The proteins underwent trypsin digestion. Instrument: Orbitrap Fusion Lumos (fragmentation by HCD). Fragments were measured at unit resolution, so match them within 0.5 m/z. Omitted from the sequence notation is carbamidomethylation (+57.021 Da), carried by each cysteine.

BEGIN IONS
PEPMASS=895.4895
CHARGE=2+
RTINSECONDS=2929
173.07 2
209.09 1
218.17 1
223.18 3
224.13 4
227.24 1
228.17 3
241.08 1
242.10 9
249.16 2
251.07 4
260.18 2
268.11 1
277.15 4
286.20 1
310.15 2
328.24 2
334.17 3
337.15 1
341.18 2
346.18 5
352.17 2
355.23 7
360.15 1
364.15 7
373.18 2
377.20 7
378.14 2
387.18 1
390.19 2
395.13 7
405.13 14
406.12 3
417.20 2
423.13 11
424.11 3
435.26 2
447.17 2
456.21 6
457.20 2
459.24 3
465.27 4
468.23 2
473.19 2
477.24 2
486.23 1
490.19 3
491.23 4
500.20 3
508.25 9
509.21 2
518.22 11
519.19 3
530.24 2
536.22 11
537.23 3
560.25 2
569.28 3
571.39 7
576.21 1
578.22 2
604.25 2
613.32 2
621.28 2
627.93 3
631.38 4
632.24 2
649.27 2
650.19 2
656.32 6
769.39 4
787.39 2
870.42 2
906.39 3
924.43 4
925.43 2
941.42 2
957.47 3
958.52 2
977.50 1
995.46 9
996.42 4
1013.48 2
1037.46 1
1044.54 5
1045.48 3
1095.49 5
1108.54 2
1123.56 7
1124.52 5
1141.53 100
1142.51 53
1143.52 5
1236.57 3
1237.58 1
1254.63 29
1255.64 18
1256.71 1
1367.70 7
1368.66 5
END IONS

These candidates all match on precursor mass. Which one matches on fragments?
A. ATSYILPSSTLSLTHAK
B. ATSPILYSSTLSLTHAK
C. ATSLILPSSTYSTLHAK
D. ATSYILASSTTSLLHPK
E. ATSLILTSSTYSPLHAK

Best fit: A
Matched b and y ions per candidate: 20 for A, 13 for B, 11 for C, 11 for D and 9 for E.

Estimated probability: 99%
Peak identities: b2+ = 173.07, b3-H2O+ = 242.10, b3+ = 260.18, y3+ = 355.23, a4+ = 395.13, b4-H2O+ = 405.13, b4+ = 423.13, b4+ iso1 = 424.11, y4+ = 456.21, y4+ iso1 = 457.20, a5+ = 508.25, b5-H2O+ = 518.22, b5+ = 536.22, b5+ iso1 = 537.23, y5+ = 569.28, y11++ = 571.39, a6+ = 621.28, y12++ = 627.93, b6-H2O+ = 631.38, b6-H2O+ iso1 = 632.24, b6+ = 649.27, y6+ = 656.32, y7+ = 769.39, y8+ = 870.42, y9+ = 957.47, y9+ iso1 = 958.52, y10+ = 1044.54, y10+ iso1 = 1045.48, y11-H2O+ = 1123.56, y11+ = 1141.53, y11+ iso1 = 1142.51, y12-H2O+ = 1236.57, y12+ = 1254.63, y12+ iso1 = 1255.64, y13+ = 1367.70, y13+ iso1 = 1368.66